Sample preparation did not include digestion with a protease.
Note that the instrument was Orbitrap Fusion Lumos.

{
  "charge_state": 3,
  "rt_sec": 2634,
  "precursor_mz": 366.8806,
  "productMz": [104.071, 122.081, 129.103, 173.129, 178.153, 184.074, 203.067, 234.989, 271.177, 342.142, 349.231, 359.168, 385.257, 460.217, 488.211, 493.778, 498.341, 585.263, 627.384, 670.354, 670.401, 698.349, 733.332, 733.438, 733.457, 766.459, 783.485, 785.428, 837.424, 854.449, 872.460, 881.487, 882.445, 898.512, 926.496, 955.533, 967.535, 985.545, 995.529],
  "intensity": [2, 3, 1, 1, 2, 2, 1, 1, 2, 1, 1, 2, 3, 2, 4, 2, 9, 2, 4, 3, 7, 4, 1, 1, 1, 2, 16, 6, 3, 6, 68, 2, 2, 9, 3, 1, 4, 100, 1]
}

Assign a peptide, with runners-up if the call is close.
1. LSDREPLRL (confident, 99%)

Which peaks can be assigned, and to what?
- y4, 498.34
- y5 +E, 627.38
- y6 +R, 783.49
- y7 +D, 898.51
- y8 +S, 985.55
- b6, 698.35
- b8 +LR, 967.54
- y2-NH3, 271.18
- y6-NH3, 766.46
- y7-NH3, 881.49
- a2, 173.13
- a6, 670.35
- internal-SD, 203.07
- internal-SDR, 359.17
- internal-SDRE, 488.21

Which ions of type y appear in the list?
y4, y5, y6, y7 and y8.

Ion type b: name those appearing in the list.
b6 and b8.